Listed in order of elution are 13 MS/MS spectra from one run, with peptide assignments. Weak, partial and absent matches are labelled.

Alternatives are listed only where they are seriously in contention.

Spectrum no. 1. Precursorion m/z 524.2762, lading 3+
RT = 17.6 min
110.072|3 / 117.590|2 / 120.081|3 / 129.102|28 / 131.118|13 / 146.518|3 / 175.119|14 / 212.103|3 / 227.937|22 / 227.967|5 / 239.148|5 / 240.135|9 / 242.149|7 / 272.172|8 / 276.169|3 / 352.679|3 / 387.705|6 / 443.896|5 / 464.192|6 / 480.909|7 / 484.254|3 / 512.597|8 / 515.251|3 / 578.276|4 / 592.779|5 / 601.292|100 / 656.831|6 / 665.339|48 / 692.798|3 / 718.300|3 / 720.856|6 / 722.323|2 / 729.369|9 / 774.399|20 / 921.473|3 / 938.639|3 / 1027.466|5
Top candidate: LQKPNAAIRDC[Propionamide]DR (0.40); alternatively none of these (0.60)
Annotated peaks:
y1+	175.119
internal PN	212.103
b2+	242.149
y11+++	443.896
y3+	464.192
y10-NH3++	592.779
y10++	601.292
y11-NH3++	656.831
y11++	665.339
y5-NH3+	718.300
y12-NH3++	720.856
y12++	729.369

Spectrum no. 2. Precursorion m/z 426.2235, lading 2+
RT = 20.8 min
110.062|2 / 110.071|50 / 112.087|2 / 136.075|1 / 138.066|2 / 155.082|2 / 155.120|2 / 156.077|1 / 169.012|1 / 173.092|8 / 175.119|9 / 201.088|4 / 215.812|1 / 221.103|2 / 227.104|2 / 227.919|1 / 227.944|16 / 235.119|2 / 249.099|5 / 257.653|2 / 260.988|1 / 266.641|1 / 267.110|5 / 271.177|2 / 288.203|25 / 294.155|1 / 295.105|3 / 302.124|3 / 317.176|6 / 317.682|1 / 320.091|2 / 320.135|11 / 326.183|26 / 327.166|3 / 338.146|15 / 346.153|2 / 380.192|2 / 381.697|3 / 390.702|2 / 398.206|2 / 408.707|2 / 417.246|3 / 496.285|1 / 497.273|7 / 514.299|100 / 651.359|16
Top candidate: AEHPELR (0.99)
Formula: C36H58N12O12 | Bonds covered: 6 of 6 | Peptide ends: one end was not made by the enzyme | Order not fixed by the main ion series: none
Annotated peaks:
imm H	110.071
imm R-NH3	112.087
a2+	173.092
y1+	175.119
b2+	201.088
internal PE	227.104
internal HP	235.119
internal EH-H2O	249.099
y4++	257.653
internal EH	267.110
y2-NH3+	271.177
y2+	288.203
y5-H2O++	317.176
b3-H2O+	320.135
y5++	326.183
b3+	338.146
y6-H2O++	381.697
y6++	390.702
y3+	417.246
y4-H2O+	496.285
y4-NH3+	497.273
y4+	514.299
y5+	651.359

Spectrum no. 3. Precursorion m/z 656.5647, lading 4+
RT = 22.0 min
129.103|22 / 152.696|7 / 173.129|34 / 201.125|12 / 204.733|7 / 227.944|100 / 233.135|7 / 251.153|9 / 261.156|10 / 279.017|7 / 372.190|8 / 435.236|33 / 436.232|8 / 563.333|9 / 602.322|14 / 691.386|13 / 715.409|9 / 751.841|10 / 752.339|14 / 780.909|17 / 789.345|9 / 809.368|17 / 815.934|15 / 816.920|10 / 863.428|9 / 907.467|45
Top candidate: SILHNVHDNNNEDNVSEQKPYR via the M+1 peak (0.85); alternatively none of these (0.15)
Formula: C109H168N36O40 | Bonds covered: 6 of 21 | Order not fixed by the main ion series: S1-I2, L3-D13, N14-V15, S16-E17, P20-R22
Annotated peaks:
a2+	173.129
b2+	201.125
y3+	435.236
y4+	563.333
y5+	691.386
b13++	751.841
b13++ isotope	752.339
y7+	907.467

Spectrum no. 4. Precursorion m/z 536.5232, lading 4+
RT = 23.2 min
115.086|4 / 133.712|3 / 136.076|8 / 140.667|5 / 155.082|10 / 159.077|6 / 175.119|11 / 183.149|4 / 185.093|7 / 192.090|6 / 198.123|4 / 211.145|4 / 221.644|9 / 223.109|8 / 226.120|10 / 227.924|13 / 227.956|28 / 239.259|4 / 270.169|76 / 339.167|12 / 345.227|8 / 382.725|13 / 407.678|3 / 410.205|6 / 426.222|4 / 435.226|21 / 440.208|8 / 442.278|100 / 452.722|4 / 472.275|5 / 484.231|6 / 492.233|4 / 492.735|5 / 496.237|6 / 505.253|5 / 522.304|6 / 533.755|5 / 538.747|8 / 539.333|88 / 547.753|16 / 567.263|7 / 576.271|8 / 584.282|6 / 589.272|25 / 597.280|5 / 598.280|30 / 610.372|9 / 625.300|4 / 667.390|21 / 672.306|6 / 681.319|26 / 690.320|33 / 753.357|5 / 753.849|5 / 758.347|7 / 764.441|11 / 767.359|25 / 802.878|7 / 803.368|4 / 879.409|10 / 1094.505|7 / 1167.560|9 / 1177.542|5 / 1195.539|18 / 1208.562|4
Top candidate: none found

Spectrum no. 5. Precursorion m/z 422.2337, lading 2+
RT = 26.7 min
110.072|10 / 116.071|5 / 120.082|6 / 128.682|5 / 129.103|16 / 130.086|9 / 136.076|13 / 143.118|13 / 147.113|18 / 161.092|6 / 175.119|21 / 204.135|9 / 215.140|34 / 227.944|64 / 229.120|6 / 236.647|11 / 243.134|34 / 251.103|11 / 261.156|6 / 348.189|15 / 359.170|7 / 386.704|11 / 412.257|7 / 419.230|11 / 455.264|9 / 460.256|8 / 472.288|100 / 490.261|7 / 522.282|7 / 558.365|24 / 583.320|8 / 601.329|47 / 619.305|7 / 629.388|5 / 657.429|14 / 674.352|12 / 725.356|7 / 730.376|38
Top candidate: LEEPSLR (0.80); alternatively none of these (0.20)
Annotated peaks:
y1+	175.119
a2+	215.140
y4++	236.647
b2+	243.134
y4-NH3+	455.264
y4+	472.288
y5-H2O+	583.320
y5+	601.329
y6+	730.376

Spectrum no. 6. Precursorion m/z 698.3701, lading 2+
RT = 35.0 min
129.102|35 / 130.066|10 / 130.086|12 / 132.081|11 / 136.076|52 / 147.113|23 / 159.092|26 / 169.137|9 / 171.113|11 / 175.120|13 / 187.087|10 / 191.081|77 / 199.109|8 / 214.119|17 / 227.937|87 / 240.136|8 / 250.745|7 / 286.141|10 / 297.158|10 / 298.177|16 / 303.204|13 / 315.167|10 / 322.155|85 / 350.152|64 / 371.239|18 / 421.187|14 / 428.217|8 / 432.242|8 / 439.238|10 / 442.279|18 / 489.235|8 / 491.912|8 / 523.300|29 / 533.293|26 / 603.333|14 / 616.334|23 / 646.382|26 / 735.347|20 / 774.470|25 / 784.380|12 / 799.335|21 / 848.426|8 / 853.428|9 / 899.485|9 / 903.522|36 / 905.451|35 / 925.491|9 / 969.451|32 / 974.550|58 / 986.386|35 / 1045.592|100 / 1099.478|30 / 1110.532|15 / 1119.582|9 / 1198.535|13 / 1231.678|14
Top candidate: YWAAEKITEGVK via the M+1 peak (0.99)
Formula: C65H99N15O19 | Bonds covered: 10 of 11 | Order not fixed by the main ion series: G10-V11
Annotated peaks:
y1-H2O+	129.102
y1-NH3+	130.086
imm Y	136.076
y1+	147.113
imm W	159.092
internal EGV	286.141
y3+	303.204
a2+	322.155
b2+	350.152
b3+	421.187
y4+	432.242
y10++	523.300
y5+	533.293
y11++	616.334
y6+	646.382
y7+	774.470
y8+	903.522
y9+	974.550
y10+	1045.592
y11+	1231.678

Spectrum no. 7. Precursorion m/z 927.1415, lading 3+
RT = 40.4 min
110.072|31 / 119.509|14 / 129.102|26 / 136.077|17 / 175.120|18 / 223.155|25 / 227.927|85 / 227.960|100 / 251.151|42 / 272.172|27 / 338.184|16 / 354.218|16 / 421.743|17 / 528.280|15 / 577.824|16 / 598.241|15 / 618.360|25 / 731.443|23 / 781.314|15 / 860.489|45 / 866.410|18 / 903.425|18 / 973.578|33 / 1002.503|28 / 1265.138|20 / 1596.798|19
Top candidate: HLSVKEGQGFVSEDEYLEISDIKR via the M+1 peak (0.90)
Formula: C122H192N32O42 | Bonds covered: 7 of 23 | Order not fixed by the main ion series: H1-L2, V4-Y16, S20-K23
Annotated peaks:
imm H	110.072
imm Y	136.077
y1+	175.120
a2+	223.155
b2+	251.151
b3+	338.184
y7-H2O++	421.743
y5+	618.360
y6+	731.443
y7+	860.489
b16++	903.425
y8+	973.578

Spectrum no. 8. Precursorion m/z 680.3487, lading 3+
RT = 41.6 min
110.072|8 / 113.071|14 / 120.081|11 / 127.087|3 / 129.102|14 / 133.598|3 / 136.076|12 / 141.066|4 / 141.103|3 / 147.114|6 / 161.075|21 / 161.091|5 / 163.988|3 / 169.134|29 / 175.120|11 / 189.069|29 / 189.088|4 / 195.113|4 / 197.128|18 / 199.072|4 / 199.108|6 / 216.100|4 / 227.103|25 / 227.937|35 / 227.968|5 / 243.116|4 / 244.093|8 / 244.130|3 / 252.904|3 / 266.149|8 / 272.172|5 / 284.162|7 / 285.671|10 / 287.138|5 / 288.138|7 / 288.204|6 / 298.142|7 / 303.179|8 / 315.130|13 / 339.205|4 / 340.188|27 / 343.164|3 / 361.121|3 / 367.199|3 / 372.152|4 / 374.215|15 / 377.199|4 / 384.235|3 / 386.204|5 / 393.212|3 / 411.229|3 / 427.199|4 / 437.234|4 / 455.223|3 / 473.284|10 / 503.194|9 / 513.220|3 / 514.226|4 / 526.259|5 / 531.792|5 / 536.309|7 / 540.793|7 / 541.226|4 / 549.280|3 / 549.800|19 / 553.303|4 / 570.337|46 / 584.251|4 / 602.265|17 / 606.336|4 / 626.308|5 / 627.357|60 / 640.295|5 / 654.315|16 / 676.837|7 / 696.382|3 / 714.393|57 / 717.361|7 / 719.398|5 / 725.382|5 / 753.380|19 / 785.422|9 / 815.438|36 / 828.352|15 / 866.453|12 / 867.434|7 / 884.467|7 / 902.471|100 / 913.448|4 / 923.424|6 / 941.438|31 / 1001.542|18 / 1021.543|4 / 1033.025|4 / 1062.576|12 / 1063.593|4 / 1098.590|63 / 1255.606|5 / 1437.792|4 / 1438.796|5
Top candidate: GMVN[Deamidated]GAAPELPVSTSGPVAGAR (0.95)
Formula: C86H143N25O30S | Bonds covered: 15 of 21 | Order not fixed by the main ion series: G1-M2, N4-A7, P8-E9, G20-A21
Annotated peaks:
a2+	161.075
internal ST-CO	161.091
internal PV-CO	169.134
y1+	175.120
b2+	189.069
internal ST	189.088
internal PV	197.128
internal PE-CO	199.108
internal PE	227.103
internal N[Deamidated]GA	244.093
internal PVS-H2O	266.149
internal PVS	284.162
y6++	285.671
b3+	288.138
internal APE	298.142
y3+	303.179
internal N[Deamidated]GAA	315.130
internal PEL	340.188
internal VN[Deamidated]GA	343.164
y4+	374.215
y5+	473.284
b6-H2O+	513.220
internal PELPV	536.309
y12-H2O++	540.793
y12++	549.800
y6-NH3+	553.303
y6+	570.337
b7-H2O+	584.251
b7+	602.265
y13++	606.336
y7+	627.357
y8-H2O+	696.382
y8+	714.393
y15++	719.398
y9+	815.438
b9+	828.352
y19-H2O++	867.434
y10-H2O+	884.467
y10+	902.471
a10+	913.448
b10-H2O+	923.424
b10+	941.438
y11+	1001.542
y12+	1098.590
y15+	1437.792
y15+ isotope	1438.796

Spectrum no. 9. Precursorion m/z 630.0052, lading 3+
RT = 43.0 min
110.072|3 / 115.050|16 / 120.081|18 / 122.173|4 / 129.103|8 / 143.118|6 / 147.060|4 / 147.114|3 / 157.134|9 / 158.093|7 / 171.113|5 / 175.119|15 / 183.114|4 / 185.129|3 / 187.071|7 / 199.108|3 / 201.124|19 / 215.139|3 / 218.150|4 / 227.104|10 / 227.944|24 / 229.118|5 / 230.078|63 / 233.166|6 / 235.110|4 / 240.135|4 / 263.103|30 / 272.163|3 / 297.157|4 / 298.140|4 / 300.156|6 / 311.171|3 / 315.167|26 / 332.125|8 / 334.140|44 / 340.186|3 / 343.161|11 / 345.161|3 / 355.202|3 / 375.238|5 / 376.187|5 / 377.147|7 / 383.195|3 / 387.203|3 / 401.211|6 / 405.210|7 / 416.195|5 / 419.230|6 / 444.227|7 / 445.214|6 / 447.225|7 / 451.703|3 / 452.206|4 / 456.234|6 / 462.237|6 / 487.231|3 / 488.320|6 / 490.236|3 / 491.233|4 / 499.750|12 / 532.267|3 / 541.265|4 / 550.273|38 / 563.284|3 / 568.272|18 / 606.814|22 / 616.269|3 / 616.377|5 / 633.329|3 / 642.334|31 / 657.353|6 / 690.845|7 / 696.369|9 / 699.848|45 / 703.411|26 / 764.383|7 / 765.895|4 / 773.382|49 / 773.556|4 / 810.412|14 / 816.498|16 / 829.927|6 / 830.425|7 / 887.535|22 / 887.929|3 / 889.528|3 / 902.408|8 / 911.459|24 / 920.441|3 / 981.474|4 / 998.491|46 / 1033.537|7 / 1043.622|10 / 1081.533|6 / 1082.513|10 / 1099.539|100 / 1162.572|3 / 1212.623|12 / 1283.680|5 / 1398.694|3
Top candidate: AVC[Propionamide]AAETQGVALSQLSLR (0.40); alternatively none of these (0.60)
Annotated peaks:
a2+	143.118
y1-NH3+	158.093
b2+	171.113
y1+	175.119
b3+	345.161
y3+	375.238
b4+	416.195
b5+	487.231
y4+	488.320
b6+	616.269
y5+	616.377
y6+	703.411
y7+	816.498
y8+	887.535
b9+	902.408
y10+	1043.622

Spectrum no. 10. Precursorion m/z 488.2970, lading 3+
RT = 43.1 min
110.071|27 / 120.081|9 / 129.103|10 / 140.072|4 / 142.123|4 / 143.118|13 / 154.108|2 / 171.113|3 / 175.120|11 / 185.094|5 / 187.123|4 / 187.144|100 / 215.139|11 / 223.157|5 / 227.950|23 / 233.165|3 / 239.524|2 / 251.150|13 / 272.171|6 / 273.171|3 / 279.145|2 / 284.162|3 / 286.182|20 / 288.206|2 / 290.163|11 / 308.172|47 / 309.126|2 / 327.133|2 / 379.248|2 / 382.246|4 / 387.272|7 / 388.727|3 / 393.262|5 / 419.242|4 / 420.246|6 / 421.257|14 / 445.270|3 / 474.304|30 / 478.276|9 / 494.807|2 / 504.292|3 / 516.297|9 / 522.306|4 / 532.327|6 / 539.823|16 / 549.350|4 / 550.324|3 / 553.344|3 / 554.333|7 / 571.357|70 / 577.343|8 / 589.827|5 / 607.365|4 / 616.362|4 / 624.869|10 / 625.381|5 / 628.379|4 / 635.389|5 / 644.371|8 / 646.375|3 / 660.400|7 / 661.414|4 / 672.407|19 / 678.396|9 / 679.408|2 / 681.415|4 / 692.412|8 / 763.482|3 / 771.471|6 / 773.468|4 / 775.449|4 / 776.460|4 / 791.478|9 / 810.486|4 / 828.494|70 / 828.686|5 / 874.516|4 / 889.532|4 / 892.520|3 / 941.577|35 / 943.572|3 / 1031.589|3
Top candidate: TIGLHLGVTPSVIR (0.99)
Formula: C66H115N19O18 | Bonds covered: 12 of 13 | Peptide ends: one end was not made by the enzyme | Order not fixed by the main ion series: G3-L4
Annotated peaks:
imm H	110.071
internal IG-CO	143.118
internal IG	171.113
y1+	175.120
internal PS	185.094
a2+	187.144
b2+	215.139
internal LH-CO	223.157
internal LH	251.150
internal PSV	284.162
y5++	286.182
y2+	288.206
internal GLH	308.172
y3+	387.272
internal IGLH	421.257
y4+	474.304
b5-H2O+	504.292
b5+	522.306
y10++	539.823
y5-H2O+	553.344
y5-NH3+	554.333
y5+	571.357
y12-NH3++	616.362
y12++	624.869
b6+	635.389
y6+	672.407
y13++	681.415
b7+	692.412
a8+	763.482
y7+	771.471
b8-H2O+	773.468
b8+	791.478
y8-H2O+	810.486
y8+	828.494
b9-H2O+	874.516
b9+	892.520
y9+	941.577

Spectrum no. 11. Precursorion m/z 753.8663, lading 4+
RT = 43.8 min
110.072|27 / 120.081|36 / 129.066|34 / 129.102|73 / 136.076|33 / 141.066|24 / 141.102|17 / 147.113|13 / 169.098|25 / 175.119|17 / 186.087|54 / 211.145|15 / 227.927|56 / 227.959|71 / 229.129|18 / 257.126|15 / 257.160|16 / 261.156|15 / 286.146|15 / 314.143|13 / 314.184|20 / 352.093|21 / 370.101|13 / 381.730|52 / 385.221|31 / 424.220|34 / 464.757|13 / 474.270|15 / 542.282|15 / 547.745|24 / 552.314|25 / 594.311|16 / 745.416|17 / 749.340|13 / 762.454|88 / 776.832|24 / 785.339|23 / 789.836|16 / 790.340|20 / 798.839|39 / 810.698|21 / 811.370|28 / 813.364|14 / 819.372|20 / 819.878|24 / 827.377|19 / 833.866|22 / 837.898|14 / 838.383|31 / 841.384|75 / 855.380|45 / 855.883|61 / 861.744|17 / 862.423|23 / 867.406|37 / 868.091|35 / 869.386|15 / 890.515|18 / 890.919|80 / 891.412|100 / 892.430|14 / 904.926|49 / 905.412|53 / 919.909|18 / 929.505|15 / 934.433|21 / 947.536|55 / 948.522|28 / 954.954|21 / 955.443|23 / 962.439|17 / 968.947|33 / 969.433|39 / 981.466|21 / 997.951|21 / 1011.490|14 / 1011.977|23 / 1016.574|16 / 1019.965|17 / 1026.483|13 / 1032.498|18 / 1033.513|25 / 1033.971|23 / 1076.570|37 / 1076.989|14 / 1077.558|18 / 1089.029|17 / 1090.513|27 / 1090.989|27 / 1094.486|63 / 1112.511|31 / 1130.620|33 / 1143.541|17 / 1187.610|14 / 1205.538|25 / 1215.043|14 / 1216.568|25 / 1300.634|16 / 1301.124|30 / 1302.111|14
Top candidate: AGGAGVPAFYTSTGYGTLVQEGGAPIKYNK, carrying a calcium ion in place of two protons (+37.947 Da) at an undetermined site (0.40); alternatively none of these (0.60)
Annotated peaks:
imm F	120.081
b2+	129.066
y1-H2O+	129.102
imm Y	136.076
y1+	147.113
b3+	186.087
a4+	229.129
b4+	257.126
y2+	261.156
b5+	314.143
y6++	381.730
y3+	424.220
y9++	474.270
y4+	552.314
y6-NH3+	745.416
y6+	762.454
y24+++	867.406
y8+	890.515
y9+	947.536
y22++	1216.568
y24++	1300.634
y24++ isotope	1301.124

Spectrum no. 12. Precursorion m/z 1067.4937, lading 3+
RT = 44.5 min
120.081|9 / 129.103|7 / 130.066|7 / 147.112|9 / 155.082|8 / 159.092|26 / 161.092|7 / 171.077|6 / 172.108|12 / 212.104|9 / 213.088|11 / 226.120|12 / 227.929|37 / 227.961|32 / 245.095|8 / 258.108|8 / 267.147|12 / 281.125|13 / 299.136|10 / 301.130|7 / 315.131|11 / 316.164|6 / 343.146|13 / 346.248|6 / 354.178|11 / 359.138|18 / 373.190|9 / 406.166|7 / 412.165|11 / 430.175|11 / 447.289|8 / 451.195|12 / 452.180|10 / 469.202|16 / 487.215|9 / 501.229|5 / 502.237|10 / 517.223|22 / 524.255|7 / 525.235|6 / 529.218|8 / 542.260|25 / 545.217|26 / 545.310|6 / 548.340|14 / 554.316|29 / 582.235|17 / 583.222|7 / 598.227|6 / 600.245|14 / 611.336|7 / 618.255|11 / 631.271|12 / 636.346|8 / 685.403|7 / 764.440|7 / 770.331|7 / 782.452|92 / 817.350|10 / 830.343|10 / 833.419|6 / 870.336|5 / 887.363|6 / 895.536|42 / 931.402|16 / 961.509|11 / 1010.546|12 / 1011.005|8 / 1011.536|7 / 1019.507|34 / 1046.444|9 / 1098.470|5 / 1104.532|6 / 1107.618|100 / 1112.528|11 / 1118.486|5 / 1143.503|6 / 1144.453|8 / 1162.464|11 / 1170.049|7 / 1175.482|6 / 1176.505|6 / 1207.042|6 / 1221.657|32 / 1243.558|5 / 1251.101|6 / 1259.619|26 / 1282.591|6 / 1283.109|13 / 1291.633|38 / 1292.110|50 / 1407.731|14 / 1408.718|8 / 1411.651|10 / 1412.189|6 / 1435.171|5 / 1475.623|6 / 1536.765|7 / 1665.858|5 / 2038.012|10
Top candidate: STSGPGMPM[Oxidation]NWPQFEEWNPDLPHTTAKK via the M+1 peak (0.70); alternatively STSGPGMPM[Oxidation]N[Deamidated]WPQFEEWNPDLPHTTAKK (0.15); alternatively STSGPGMPMNW[Oxidation]PQFEEWNPDLPHTTAKK via the M+1 peak (0.10)
Annotated peaks for the leading candidate:
imm F	120.081
y1-H2O+	129.103
y1+	147.112
internal GP	155.082
imm W	159.092
a2+	161.092
b2-H2O+	171.077
internal NP	212.104
internal PD	213.088
internal PQ	226.120
internal PM[Oxidation]	245.095
b3-H2O+	258.108
internal SGPG	299.136
internal NW	301.130
b4-H2O+	315.131
internal GPGM	343.146
y3+	346.248
internal PM[Oxidation]N	359.138
internal PQF	373.190
internal EWN-H2O	412.165
internal EWN	430.175
y4+	447.289
b6-H2O+	469.202
b6+	487.215
internal PM[Oxidation]NW	545.217
y10-H2O++	545.310
y5+	548.340
y10++	554.316
b7-H2O+	600.245
y11++	611.336
b7+	618.255
internal PQFEE	631.271
internal PHTTAK	636.346
y6+	685.403
y7-H2O+	764.440
internal PM[Oxidation]NWPQ	770.331
y7+	782.452
internal PQFEEW	817.350
y14++	833.419
y8+	895.536
y9+	1010.546
y17-NH3++	1011.005
y17++	1019.507
b11-CH4SO+	1098.470
y10+	1107.618
y18++	1112.528
b11-H2O+	1144.453
b11+	1162.464
y11+	1221.657
y21-CH4SO++	1259.619
y21-H2O++	1282.591
y21-NH3++	1283.109
y21++	1291.633
y12+	1407.731
y13+	1536.765
y17+	2038.012

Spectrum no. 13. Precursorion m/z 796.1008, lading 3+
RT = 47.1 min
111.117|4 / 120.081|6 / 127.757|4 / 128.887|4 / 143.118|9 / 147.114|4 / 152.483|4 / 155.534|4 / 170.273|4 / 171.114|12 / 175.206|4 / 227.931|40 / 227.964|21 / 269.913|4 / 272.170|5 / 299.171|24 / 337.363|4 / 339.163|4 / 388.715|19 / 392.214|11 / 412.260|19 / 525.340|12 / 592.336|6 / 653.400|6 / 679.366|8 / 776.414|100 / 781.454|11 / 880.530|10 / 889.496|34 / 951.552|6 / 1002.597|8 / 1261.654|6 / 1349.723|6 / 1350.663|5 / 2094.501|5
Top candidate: AVQLLQQVASSN[Deamidated]GSILPSSLSASK (0.90)
Formula: C102H176N28O37 | Bonds covered: 16 of 23 | Order not fixed by the main ion series: A1-V2, N12-S14, S19-L20, S21-S23
Annotated peaks:
a2+	143.118
y1+	147.114
b2+	171.114
b3+	299.171
y8++	388.715
y4+	392.214
b4+	412.260
b5+	525.340
y6+	592.336
b6+	653.400
y7+	679.366
y8+	776.414
b7+	781.454
b8+	880.530
y9+	889.496
b9+	951.552
y10+	1002.597
y13+	1261.654

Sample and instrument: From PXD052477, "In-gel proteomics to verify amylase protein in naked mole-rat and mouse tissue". The study covers Mus musculus and Heterocephalus glaber. Tissue homogenized in RIPA, SDS-PAGE, gel bands (22-65 kDa) excised, reduced, alkylated, trypsin digested, StageTip cleanup; nanoLC C18 on Orbitrap Exploris 480 with FAIMS (-40/-60 V), DDA top 12. Sample details: extract: in-gel tryptic digest. Protein cleavage by trypsin. Fragmentation: HCD; instrument: Orbitrap Exploris 480.